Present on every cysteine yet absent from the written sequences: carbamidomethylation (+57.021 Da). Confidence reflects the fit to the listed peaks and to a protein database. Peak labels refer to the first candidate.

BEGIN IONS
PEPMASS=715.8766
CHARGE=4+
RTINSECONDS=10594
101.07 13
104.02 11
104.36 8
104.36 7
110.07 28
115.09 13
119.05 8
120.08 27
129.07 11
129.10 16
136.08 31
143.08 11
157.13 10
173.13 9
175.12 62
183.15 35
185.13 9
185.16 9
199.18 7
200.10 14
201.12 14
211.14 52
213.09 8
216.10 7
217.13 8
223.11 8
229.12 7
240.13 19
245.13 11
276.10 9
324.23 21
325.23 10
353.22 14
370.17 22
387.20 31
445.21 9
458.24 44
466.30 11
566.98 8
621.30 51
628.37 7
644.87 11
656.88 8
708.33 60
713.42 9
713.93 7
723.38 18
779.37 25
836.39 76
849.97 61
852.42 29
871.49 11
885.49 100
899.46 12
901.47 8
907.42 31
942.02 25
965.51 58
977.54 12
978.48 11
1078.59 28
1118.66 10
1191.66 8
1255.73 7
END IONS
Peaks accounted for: 101.07 immonium Q, 110.07 immonium H, 115.09 AA-CO internal, 129.07 AG internal, 136.08 immonium Y, 143.08 AA internal, 157.13 a2+, 173.13 LS-CO internal, 175.12 y1+, 183.15 PL-CO internal, 185.13 b2+, 200.10 AQ internal, 201.12 LS internal, 211.14 PL internal, 213.09 PD internal, 216.10 GAS internal, 370.17 y3-NH3+, 387.20 y3+, 445.21 y9-H2O++, 458.24 y4+, 566.98 b17+++, 621.30 y5+, 628.37 b12++, 656.88 b13++, 708.33 y6+, 713.42 b14++, 779.37 y7+, 836.39 y8+, 849.97 b17++, 885.49 b18++, 907.42 y9+, 942.02 b19++, 977.54 b20++, 1118.66 b11+, 1255.73 b12+
Shortlist:
- IAQRPGPLVSVHGLSADALAAGASYAPDR | 0.90
Modifications: none
Formula: C125H202N38O39
Calculated monoisotopic mass: 2859.4991 Da
Mass error: -7.6 ppm
Share of listed intensity explained: 69%
Cleavages seen: 16 of 28
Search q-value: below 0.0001
Species: Bordetella bronchiseptica

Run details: Derived from Bordetella bronchiseptica. Experimental condition: material: cells; medium: Stainer-Scholte medium. Proteolysis was carried out with trypsin. Spectra were acquired on Q Exactive.